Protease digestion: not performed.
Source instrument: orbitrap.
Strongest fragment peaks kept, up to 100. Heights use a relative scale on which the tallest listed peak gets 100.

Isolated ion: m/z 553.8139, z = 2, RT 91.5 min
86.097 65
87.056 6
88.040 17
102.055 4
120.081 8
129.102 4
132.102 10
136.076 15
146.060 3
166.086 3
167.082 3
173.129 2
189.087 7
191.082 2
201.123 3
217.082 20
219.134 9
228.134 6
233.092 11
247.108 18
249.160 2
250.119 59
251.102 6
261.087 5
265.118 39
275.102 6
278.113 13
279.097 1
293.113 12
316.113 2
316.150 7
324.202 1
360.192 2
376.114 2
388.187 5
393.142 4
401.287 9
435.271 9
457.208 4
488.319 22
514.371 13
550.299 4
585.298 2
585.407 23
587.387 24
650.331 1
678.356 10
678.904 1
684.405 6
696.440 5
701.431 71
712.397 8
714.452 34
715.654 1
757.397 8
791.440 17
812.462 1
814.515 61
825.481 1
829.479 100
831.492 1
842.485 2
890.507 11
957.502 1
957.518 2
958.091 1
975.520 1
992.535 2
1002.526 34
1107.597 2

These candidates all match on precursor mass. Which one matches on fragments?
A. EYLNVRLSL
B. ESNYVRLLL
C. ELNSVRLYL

EYLNVRLSL (A). Per candidate, the matched b and y ions number 8 for A, 4 for B and 3 for C.

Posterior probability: 99%
Ions assigned: 86.097 is Imm-L/I; 87.056 is Imm-N; 102.055 is a1; 132.102 is y1; 136.076 is Imm-Y; 201.123 is y2-H2O; 219.134 is y2; 228.134 is int. LN; 265.118 is a2; 275.102 is b2-H2O; 293.113 is b2; 388.187 is b3-H2O; 488.319 is y4; 587.387 is y5; 684.405 is y6-NH3; 701.431 is y6; 757.397 is b6-H2O; 814.515 is y7; 957.518 is b8-H2O; 975.520 is b8